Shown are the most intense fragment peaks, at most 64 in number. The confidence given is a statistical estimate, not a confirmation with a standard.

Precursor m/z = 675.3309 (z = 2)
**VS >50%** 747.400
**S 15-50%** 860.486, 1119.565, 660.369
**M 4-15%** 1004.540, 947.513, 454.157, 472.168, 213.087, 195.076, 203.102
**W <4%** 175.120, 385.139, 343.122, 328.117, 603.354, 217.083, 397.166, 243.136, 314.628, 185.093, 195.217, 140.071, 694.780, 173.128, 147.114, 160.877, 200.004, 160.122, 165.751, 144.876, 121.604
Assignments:
mz,ion
747.400,y7
860.486,y8
1119.565,y11
660.369,y6
1004.540,y10
947.513,y9
472.168,b5-H2O
213.087,b2-H2O
203.102,a2
175.120,y1
385.139,b4-H2O
328.117,b3-H2O
217.083,internal-TD
243.136,internal-EL
Peptide call: ETDGSISGSELVR
Certainty: high, 99%
Not ruled out: none in contention
Molecular formula: C54H92N16O24
Source protein: Neuroblastoma-amplified sequence-like isoform X1 (LOC113496663, A0A7E5VUD7)
Residues the ladder does not order: E1-T2, G8-V12

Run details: Species in the dataset: Spodoptera frugiperda and Trichoplusia ni. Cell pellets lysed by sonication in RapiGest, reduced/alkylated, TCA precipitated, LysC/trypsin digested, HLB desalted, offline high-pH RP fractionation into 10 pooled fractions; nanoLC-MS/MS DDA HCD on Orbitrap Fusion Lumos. Experimental condition: strain: High Five; material: cells; extract: tryptic peptides, high pH reversed-phase prefractionated; method: MaxQuant Andromeda peak list, HCD FTMS. Peptides were produced with trypsin as the protease. Note that fragments of known charge are reported as if singly charged.